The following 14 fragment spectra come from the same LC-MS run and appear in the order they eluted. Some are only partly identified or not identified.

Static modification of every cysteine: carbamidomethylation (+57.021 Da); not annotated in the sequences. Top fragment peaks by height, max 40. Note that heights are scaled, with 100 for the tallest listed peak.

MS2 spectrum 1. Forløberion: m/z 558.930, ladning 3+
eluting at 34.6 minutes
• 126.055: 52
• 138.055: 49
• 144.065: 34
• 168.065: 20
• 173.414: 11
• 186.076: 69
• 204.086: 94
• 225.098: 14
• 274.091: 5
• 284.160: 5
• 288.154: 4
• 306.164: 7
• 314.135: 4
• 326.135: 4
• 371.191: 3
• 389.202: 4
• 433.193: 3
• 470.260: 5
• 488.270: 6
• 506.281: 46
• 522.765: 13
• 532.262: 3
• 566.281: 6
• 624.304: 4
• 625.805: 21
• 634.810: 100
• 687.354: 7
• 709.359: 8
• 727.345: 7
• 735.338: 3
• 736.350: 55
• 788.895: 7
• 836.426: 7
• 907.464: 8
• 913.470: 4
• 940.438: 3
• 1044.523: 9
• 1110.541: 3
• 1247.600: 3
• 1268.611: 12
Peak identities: 836.43 y8, 907.46 y9 +A, 1044.52 y10 +H, 522.77 y10(2+), 566.28 y11(2+) +S, 225.10 b2 +HS, 433.19 b4 +HA, 532.26 b5 +V, 138.06 HexNAc fragment oxonium, 144.07 HexNAc fragment oxonium, 168.07 HexNAc-2H2O oxonium, 186.08 HexNAc-H2O oxonium, 204.09 HexNAc oxonium, 634.81 Y0(2+), 736.35 Y1(2+), 1268.61 Y0, 288.15 int. VST
Candidates: {"HSHAVSTAAMTR and O-linked sugar of composition HexNAc2 (+406.159 Da), position not fixed by the fragments": "90%"}

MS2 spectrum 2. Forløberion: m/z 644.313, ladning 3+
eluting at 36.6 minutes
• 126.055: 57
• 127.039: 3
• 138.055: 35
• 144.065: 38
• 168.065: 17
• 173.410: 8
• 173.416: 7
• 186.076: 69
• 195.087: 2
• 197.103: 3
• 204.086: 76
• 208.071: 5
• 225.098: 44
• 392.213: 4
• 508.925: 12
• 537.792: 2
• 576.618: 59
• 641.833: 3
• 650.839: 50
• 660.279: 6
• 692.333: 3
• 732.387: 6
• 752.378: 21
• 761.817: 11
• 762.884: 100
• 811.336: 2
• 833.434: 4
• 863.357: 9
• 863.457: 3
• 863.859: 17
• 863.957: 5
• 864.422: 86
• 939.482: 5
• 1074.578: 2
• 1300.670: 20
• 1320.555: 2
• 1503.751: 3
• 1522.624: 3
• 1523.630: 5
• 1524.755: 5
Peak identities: none made
Candidates: not identified

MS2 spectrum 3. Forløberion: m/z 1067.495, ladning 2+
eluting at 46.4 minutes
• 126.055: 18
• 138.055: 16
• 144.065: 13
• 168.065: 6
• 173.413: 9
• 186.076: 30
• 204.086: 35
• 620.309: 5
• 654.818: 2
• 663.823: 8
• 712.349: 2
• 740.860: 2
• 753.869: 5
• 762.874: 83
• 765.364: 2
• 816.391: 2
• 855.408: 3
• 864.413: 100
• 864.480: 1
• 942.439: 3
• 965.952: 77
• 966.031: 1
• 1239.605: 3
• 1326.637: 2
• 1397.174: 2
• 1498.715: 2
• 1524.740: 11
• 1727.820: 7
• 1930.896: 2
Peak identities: none made
Candidates: unidentified

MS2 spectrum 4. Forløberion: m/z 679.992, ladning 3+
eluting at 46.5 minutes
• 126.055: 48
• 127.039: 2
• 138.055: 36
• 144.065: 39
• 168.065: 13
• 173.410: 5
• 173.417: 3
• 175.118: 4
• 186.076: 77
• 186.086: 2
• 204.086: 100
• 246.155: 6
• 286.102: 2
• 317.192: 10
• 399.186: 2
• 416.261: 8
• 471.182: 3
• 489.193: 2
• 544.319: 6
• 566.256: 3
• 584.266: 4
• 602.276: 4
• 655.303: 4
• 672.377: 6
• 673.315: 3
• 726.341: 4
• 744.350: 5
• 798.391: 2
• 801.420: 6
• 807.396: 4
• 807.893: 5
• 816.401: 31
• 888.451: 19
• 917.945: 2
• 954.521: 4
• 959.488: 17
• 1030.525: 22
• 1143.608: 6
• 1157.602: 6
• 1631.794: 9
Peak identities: 175.12 y1 +R, 246.16 y2 +A, 317.19 y3 +A, 416.26 y4 +V, 544.32 y5 +Q, 672.38 y6 +Q, 801.42 y7 +E, 888.45 y8 +S, 959.49 y9 +A, 1030.53 y10 +A, 1143.61 y11 +I, 186.09 b2 +GQ, 489.19 b5 +DST, 602.28 b6 +I, 673.32 b7 +A, 744.35 b8 +A, 471.18 b5-18, 584.27 b6-18, 655.30 b7-18, 726.34 b8-18, 138.06 HexNAc fragment oxonium, 144.07 HexNAc fragment oxonium, 168.07 HexNAc-2H2O oxonium, 186.08 HexNAc-H2O oxonium, 204.09 HexNAc oxonium, 816.40 Y0(2+), 917.95 Y1(2+), 1631.79 Y0
Candidates: {"GQDSTIAASEQQVAAR + O-linked sugar of composition HexNAc2 (+406.159 Da) (site open)": "90%"}

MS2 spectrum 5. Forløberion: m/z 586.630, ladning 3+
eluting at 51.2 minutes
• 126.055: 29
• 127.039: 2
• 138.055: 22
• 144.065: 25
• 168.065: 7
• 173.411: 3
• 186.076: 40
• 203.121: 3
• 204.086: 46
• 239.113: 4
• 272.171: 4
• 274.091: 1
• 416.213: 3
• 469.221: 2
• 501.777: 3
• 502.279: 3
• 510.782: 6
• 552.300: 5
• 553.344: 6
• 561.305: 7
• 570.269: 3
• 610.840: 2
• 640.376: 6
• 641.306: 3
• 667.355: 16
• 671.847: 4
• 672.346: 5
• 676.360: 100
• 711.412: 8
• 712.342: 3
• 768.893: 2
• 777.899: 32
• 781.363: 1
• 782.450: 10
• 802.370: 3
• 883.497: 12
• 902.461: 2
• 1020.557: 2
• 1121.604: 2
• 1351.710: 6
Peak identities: 272.17 y2 +PR, 553.34 y5 +PAL, 640.38 y6 +S, 711.41 y7 +A, 782.45 y8 +A, 883.50 y9 +T, 1020.56 y10 +H, 510.78 y10(2+), 1121.60 y11 +T, 561.31 y11(2+), 610.84 y12(2+) +V, 469.22 b4, 570.27 b5 +T, 641.31 b6 +A, 712.34 b7 +A, 501.78 y10-18(2+), 552.30 y11-18(2+), 781.36 b8-18, 203.12 a2, 138.06 HexNAc fragment oxonium, 144.07 HexNAc fragment oxonium, 168.07 HexNAc-2H2O oxonium, 186.08 HexNAc-H2O oxonium, 204.09 HexNAc oxonium, 676.36 Y0(2+), 777.90 Y1(2+), 1351.71 Y0, 239.11 int. TH, 502.28 y10-18(2+) iso1
Candidates: {"MVTHTAASPALPR with O-linked sugar of composition HexNAc2 (+406.159 Da); the site is not settled": "90%"}

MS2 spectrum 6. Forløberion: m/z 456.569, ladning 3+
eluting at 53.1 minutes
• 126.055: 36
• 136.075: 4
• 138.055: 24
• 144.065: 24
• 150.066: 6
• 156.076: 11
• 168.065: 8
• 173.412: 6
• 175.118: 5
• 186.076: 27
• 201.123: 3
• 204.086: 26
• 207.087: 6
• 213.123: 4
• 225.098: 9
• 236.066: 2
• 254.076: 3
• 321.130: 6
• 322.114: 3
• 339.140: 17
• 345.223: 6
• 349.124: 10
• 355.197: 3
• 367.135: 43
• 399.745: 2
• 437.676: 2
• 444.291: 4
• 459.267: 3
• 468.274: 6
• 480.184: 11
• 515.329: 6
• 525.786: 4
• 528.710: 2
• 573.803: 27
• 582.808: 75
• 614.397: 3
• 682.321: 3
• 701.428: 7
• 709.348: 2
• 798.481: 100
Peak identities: 175.12 y1 +R, 345.22 y3 +GI, 444.29 y4 +V, 515.33 y5 +A, 614.40 y6 +V, 701.43 y7 +S, 798.48 y8 +P, 399.75 y8(2+), 468.27 y9(2+) +H, 525.79 y10(2+) +D, 367.14 b4, 459.27 y9-18(2+), 349.12 b4-18, 339.14 a4, 138.06 HexNAc fragment oxonium, 144.07 HexNAc fragment oxonium, 168.07 HexNAc-2H2O oxonium, 186.08 HexNAc-H2O oxonium, 204.09 HexNAc oxonium, 582.81 Y0(2+), 355.20 int. PSVA
Candidates: {"GGDHPS(+203.08)VAVGIR": "90%"}
Organism: Homo sapiens

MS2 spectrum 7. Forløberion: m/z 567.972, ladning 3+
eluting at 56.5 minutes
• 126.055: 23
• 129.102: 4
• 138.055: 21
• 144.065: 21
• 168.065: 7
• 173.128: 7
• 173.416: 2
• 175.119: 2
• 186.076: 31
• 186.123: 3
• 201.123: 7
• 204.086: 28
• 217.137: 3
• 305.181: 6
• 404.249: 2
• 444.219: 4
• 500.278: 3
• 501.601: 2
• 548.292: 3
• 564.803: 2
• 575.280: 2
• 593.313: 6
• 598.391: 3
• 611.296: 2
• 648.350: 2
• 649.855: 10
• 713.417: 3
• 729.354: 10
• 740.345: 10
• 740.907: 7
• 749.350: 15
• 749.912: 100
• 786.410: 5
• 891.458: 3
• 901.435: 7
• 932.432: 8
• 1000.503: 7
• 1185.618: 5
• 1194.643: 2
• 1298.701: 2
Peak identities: 305.18 y3 +TGK, 404.25 y4 +V, 786.41 y8, 901.44 y9 +D, 1000.50 y10 +V, 564.80 y11(2+) +K, 1185.62 y12 +G, 593.31 y12(2+), 1298.70 y13 +I, 649.86 y13(2+), 201.12 b2 +SL, 598.39 b6, 713.42 b7 +D, 548.29 b11(2+), 1194.64 b12 +V, 648.35 b13(2+) +T, 129.10 y1-18, 186.12 y2-18, 173.13 a2, 138.06 HexNAc fragment oxonium, 144.07 HexNAc fragment oxonium, 168.07 HexNAc-2H2O oxonium, 186.08 HexNAc-H2O oxonium, 204.09 HexNAc oxonium, 500.28 Y0(3+), 749.91 Y0(2+)
Candidates: {"SLIGKVDGTSHVTGK plus O-linked sugar of composition HexNAc1 (+203.079 Da), site not determined": "90%"}

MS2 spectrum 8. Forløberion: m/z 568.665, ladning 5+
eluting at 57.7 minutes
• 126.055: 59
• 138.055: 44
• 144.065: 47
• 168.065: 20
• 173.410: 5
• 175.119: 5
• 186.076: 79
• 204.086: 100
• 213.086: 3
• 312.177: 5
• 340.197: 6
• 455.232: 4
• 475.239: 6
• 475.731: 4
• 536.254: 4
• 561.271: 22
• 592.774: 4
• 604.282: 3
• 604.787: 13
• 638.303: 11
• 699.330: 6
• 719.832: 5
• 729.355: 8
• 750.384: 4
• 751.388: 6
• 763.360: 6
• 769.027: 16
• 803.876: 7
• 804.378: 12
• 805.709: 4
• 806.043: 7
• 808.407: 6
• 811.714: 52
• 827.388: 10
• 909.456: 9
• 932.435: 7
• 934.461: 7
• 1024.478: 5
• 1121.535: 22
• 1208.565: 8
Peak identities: 175.12 y1 +R, 312.18 y2 +H, 475.24 y3 +Y, 638.30 y4 +Y, 751.39 y5 +L, 808.41 y6 +G, 909.46 y7 +T, 455.23 y7(2+), 1024.48 y8 +D, 1121.54 y9 +P, 561.27 y9(2+), 1208.57 y10 +S, 604.79 y10(2+), 719.83 y12(2+) +TE, 803.88 y14(2+) +PA, 536.25 y14(3+), 769.03 y20(3+), 827.39 b8, 604.28 b12-18(2+), 138.06 HexNAc fragment oxonium, 144.07 HexNAc fragment oxonium, 168.07 HexNAc-2H2O oxonium, 186.08 HexNAc-H2O oxonium, 204.09 HexNAc oxonium, 811.71 Y0(3+), 213.09 int. PD, 340.20 int. PNK, 699.33 int. PNKEET, 804.38 y14(2+) iso1
Candidates: {"GAPNKEETPATESPDTGLYYHR and O-linked sugar of composition HexNAc2 (+406.159 Da), position not fixed by the fragments": "90%"}

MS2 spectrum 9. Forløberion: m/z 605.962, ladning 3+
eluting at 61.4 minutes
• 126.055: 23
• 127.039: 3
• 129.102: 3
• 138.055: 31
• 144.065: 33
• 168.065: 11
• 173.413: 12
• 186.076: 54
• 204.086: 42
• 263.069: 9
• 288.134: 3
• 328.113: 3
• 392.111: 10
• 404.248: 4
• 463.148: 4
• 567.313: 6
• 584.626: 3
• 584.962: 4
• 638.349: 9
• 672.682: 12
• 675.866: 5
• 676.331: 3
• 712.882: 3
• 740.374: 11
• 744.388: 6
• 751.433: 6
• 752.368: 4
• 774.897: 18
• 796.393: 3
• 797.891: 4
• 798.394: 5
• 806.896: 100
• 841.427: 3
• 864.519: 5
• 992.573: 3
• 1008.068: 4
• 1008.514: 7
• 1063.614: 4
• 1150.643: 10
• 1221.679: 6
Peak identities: 404.25 y3 +KEK, 567.31 y4 +Y, 638.35 y5 +A, 751.43 y6 +L, 864.52 y7 +L, 992.57 y8 +Q, 1063.61 y9 +A, 1150.64 y10 +S, 1221.68 y11 +A, 675.87 y12(2+) +E, 263.07 b2 +M(+15.99)D, 392.11 b3 +E, 463.15 b4 +A, 129.10 y1-18, 328.11 b3-64, 138.06 HexNAc fragment oxonium, 144.07 HexNAc fragment oxonium, 168.07 HexNAc-2H2O oxonium, 186.08 HexNAc-H2O oxonium, 204.09 HexNAc oxonium, 806.90 Y0(2+), 584.63 precursor-64(3+), 584.96 precursor-64(3+) iso1
Candidates: {"M(+15.99)DEAS(+203.08)AQLLAYKEK": "90%"}
Organism: Homo sapiens

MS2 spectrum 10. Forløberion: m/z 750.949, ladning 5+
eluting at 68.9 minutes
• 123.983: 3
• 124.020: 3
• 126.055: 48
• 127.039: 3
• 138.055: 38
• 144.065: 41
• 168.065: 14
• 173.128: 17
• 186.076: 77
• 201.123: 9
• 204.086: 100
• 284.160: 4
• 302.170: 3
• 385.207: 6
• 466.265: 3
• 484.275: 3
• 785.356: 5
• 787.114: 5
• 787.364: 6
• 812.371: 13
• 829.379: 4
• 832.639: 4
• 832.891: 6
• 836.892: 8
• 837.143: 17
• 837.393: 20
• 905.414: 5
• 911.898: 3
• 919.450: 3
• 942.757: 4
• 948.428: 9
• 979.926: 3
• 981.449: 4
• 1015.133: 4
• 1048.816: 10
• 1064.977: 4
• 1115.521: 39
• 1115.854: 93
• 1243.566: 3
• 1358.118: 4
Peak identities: none made
Candidates: unknown

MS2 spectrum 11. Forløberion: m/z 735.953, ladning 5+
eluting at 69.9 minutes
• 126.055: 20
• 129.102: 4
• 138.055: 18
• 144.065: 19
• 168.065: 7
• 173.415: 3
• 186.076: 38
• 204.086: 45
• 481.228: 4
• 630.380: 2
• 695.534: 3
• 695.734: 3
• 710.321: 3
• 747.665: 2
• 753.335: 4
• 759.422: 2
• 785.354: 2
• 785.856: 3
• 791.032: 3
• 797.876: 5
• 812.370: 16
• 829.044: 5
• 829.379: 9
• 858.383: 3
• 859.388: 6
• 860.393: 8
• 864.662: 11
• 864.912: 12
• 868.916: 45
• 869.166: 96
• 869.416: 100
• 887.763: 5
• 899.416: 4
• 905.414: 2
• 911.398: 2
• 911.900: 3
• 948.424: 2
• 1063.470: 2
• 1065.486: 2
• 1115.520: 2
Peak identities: none made
Candidates: none found

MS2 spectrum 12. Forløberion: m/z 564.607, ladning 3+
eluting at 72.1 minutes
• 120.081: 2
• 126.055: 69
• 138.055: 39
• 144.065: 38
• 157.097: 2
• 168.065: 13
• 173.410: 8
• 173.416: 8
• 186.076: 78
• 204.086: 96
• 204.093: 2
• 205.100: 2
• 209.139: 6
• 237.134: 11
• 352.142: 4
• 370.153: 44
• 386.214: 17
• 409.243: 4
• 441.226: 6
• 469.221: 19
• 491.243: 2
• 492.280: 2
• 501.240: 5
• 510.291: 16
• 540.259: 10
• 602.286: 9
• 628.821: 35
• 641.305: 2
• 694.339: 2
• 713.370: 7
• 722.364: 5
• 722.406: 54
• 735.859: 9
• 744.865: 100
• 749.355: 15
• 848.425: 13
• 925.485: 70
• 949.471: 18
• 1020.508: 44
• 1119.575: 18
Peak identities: 386.21 y4, 501.24 y5 +D, 602.29 y6 +T, 749.36 y7 +F, 848.43 y8 +V, 949.47 y9 +T, 1020.51 y10 +A, 1119.58 y11 +V, 628.82 y12(2+) +H, 694.34 y13(2+) +M, 370.15 b3 +TMH, 469.22 b4 +V, 540.26 b5 +A, 641.31 b6 +T, 352.14 b3-18, 722.36 b7-18, 205.10 a2, 441.23 a4, 138.06 HexNAc fragment oxonium, 144.07 HexNAc fragment oxonium, 168.07 HexNAc-2H2O oxonium, 186.08 HexNAc-H2O oxonium, 204.09 HexNAc oxonium, 744.87 Y0(2+), 209.14 int. HV-28, 237.13 int. HV, 120.08 immonium F
Candidates: {"TMHVATVFTDGGPR and O-linked sugar of composition HexNAc1 (+203.079 Da), position not fixed by the fragments": "90%"}

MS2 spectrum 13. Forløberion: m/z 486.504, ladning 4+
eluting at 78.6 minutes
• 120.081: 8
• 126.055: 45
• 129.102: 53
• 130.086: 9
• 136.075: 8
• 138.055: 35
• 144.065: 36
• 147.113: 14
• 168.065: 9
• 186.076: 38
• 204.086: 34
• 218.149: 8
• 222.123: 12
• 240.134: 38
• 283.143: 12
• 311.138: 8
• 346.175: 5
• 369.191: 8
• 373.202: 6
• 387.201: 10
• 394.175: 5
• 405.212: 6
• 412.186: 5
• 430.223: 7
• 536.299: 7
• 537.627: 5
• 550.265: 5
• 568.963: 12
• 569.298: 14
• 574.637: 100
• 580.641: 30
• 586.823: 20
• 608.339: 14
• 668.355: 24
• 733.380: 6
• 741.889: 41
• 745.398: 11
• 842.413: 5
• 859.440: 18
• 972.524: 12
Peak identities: 147.11 y1 +K, 218.15 y2 +A, 608.34 y5 +YNL, 745.40 y6 +H, 373.20 y6(2+), 859.44 y7 +N, 430.22 y7(2+), 972.52 y8 +I, 536.30 y9(2+) +V, 586.82 y10(2+) +T, 668.36 y11(2+) +Y, 741.89 y12(2+) +F, 537.63 y13(3+) +K, 405.21 b3 +EKF, 129.10 y1-18, 130.09 y1-17, 842.41 y7-17, 733.38 y12-17(2+), 240.13 b2-18, 387.20 b3-18, 550.27 b4-18, 138.06 HexNAc fragment oxonium, 144.07 HexNAc fragment oxonium, 168.07 HexNAc-2H2O oxonium, 186.08 HexNAc-H2O oxonium, 204.09 HexNAc oxonium, 580.64 Y0(3+), 283.14 int. FY-28, 311.14 int. FY, 394.18 int. FYT-18, 412.19 int. FYT, 120.08 immonium F, 136.08 immonium Y
Candidates: {"EKFYT(+203.08)VINHYNLAK": "90%"}
Organism: Homo sapiens

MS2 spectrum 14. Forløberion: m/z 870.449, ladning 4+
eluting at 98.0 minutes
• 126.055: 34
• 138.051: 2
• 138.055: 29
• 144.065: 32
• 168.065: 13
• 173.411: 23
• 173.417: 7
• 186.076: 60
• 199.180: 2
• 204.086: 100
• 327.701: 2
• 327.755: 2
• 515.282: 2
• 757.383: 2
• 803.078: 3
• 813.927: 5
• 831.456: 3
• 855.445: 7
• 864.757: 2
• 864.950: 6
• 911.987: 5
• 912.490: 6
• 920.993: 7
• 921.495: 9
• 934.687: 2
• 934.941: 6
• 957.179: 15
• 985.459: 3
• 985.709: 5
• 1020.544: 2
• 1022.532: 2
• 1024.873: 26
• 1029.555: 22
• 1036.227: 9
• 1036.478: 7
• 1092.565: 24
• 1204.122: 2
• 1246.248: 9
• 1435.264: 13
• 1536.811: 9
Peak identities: none made
Candidates: no reliable match

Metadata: Sample source (organism): Homo sapiens. Method development for quantitative O-glycoproteomics using data-independent acquisition with a spectral library of core1 O-glycopeptides built from cell lines and human serum. Experimental condition: material: cells; extract: tryptic digest, VVA lectin enrichment (Tn glycopeptides). Protease used: trypsin. MS2 spectra: HCD, acquired on Orbitrap Fusion.